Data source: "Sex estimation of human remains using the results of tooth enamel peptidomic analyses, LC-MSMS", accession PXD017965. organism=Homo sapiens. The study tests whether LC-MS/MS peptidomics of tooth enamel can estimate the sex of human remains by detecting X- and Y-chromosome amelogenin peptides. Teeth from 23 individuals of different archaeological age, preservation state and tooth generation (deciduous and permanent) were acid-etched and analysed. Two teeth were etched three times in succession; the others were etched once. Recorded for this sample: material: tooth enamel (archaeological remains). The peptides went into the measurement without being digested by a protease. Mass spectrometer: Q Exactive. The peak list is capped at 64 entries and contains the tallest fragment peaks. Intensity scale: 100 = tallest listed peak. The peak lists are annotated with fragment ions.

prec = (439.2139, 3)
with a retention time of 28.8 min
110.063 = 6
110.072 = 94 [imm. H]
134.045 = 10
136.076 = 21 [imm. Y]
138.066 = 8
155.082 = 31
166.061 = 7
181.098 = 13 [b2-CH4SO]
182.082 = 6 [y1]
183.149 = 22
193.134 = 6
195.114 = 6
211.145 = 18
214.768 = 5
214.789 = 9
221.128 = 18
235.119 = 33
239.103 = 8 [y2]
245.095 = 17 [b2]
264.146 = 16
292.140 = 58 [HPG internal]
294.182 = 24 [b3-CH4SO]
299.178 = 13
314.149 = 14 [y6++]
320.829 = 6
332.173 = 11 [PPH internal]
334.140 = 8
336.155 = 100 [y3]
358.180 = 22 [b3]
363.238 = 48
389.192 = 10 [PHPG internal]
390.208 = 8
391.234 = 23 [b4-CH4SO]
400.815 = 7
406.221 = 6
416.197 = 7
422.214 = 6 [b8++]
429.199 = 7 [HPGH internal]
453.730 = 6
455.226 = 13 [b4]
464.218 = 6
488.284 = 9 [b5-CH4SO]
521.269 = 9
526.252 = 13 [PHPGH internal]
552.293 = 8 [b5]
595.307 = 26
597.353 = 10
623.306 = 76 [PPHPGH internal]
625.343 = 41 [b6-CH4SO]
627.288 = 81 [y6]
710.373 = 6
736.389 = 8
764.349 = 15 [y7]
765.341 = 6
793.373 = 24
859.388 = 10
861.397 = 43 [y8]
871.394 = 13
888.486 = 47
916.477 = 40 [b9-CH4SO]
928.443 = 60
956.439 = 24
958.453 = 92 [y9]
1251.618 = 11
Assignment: M[Oxidation]PLPPHPGHPGY (firm)
Formula: C61H86N16O15S; Theoretical neutral mass: 1314.6179 Da; Precursor error: +1.5 ppm; Explained intensity: 61%; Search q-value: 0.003